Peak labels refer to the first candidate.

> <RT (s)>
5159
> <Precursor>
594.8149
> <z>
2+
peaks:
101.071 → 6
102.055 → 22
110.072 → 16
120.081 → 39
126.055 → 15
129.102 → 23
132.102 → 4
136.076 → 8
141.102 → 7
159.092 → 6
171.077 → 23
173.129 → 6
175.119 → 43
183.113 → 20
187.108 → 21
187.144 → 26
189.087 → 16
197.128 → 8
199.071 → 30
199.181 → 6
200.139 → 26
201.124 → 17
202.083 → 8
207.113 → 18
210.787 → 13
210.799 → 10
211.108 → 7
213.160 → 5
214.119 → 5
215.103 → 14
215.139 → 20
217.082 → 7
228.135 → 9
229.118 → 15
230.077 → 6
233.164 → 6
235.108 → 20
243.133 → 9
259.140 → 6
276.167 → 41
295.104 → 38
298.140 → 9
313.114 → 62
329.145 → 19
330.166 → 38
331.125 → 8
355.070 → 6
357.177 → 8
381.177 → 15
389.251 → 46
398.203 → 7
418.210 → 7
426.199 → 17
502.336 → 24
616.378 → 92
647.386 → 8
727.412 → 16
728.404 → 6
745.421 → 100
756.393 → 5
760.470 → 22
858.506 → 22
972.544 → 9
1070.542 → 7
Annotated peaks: 745.421: y6+, 616.378: y5+, 313.114: b3-H2O+, 389.251: y3+, 175.119: y1+, 276.167: y2+, 199.071: b2-H2O+, 187.144: int. LT-CO, 200.139: int. NL-CO, 502.336: y4+, 102.055: a1+, 858.506: y7+, 215.139: int. LT, 426.199: b4-H2O+, 727.412: y6-H2O+, 189.087: a2+, 243.133: int. LE, 228.135: int. NL, 972.544: y8+, 357.177: int. NLE, 202.083: int. SN, 331.125: b3+, 197.128: int. LT-H2O, 217.082: b2+, 259.140: y2-NH3+
Candidate peptides:
* ESNLENLLTR | 0.99
Mods: none; Molecular formula: C49H85N15O19; Precursor error: +0.5 ppm; Bond coverage: 8 of 9; Protein match: TBC1 domain family member 4 (TBC1D4, O60343); Precursor neutral mass: 1187.615 Da; Peptide ends: one end was not made by the enzyme; Residues the ladder does not order: E1-S2

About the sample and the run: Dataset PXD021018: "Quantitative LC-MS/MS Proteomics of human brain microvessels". The sample is from Homo sapiens. The enzyme used for digestion was trypsin. Precursors were fragmented using HCD; instrument: Q Exactive HF.